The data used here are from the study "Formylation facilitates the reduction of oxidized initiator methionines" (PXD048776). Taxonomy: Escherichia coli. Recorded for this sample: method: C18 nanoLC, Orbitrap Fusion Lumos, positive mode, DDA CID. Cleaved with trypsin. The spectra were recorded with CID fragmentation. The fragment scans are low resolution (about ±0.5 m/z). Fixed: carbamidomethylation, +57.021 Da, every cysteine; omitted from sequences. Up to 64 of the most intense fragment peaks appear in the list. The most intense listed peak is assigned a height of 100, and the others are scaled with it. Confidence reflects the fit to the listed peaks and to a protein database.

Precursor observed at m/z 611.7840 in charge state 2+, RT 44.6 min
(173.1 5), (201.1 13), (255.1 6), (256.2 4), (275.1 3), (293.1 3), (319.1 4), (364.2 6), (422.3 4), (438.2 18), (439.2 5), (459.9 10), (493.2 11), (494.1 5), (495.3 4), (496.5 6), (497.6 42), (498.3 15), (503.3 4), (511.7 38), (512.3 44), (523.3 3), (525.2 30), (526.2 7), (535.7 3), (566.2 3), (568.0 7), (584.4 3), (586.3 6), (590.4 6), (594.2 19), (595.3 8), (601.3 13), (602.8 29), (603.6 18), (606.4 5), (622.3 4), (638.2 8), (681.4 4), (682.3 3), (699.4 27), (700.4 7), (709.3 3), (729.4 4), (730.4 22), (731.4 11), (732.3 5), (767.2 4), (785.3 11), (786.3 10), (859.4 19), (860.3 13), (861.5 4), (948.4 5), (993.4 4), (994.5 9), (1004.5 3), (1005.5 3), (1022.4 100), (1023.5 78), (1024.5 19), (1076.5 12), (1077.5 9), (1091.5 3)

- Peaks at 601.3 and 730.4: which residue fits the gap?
  The difference is 129.1, which corresponds to glutamate (E), residue mass 129.0.

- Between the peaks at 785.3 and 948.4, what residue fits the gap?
  Subtraction gives 163.1, which matches the residue mass of tyrosine (Y) (163.1).

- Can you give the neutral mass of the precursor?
  1221.553 Da, i.e. (m/z − 1.00728) × 2.

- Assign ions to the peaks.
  {"173.1": "a2", "201.1": "b2", "275.1": "y2", "364.2": "b3", "438.2": "y3", "439.2": "y3 13C", "493.2": "b4", "494.1": "b4 13C", "511.7": "y7++", "594.2": "a5", "601.3": "y4", "602.8": "precursor-H2O++", "622.3": "b5", "730.4": "y5", "731.4": "y5 13C", "767.2": "b6-H2O", "785.3": "b6", "859.4": "y6", "860.3": "y6 13C", "948.4": "b7", "1004.5": "y7-H2O", "1005.5": "y7-NH3", "1022.4": "y7", "1023.5": "y7 13C", "1076.5": "b8", "1077.5": "b8 13C"}

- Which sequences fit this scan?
  SIYEEYYQK
How sure: very strong

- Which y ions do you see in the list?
  y2, y3, y4, y5, y6 and y7.